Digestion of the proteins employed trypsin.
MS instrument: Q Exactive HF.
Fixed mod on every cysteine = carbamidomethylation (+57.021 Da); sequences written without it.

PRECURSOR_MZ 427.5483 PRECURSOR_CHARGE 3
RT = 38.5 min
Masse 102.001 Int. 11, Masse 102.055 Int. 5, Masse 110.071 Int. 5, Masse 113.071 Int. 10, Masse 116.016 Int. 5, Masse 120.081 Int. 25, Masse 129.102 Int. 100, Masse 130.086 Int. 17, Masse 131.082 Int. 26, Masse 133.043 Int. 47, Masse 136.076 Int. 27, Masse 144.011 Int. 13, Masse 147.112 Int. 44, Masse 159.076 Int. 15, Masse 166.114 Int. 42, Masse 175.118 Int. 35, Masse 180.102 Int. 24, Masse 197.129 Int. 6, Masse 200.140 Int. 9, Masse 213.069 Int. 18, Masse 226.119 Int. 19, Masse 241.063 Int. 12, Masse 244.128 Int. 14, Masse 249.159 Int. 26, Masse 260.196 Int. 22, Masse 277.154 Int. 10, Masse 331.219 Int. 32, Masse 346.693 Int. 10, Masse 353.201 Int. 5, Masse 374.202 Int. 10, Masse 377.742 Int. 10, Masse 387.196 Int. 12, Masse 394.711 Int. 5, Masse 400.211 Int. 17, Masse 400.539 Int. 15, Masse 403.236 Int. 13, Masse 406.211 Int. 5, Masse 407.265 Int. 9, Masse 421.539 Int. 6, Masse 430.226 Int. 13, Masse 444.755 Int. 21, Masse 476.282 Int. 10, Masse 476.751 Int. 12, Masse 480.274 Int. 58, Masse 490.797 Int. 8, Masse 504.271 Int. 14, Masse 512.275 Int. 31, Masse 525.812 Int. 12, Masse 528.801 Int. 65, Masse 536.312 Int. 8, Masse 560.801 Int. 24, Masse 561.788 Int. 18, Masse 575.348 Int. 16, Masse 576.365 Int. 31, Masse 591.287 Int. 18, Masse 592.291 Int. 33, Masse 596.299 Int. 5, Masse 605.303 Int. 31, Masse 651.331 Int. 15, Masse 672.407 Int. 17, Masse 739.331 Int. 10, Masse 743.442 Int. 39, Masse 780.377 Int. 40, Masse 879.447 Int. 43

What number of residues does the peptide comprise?
Residue count: 11.

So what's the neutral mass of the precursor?
The calculation (m/z − 1.00728) × 3 returns 1279.623 Da.

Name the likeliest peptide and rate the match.
ASDKVEDEFLK
Confidence: very likely
Other possibilities: none found

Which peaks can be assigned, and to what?
147.11 y1 +K, 260.20 y2 +L, 407.27 y3 +F, 536.31 y4 +E, 651.33 y5 +D, 780.38 y6 +E, 879.45 y7 +V, 504.27 y8^2 +K, 561.79 y9^2 +D, 605.30 y10^2 +S, 159.08 b2 +AS, 129.10 y1-H2O, 130.09 y1-NH3, 596.30 y10-H2O^2, 131.08 a2, 430.23 internal SDKV, 102.06 immonium E, 120.08 immonium F

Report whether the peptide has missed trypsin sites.
Missed sites: 1, after K4.

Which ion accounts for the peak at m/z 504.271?
The peak at m/z 504.271 comes from y8^2, that is, the last 8 residues (KVEDEFLK), charge 2+.

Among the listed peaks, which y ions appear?
y1, y2, y3, y4, y5, y6, y7, y8, y9 and y10.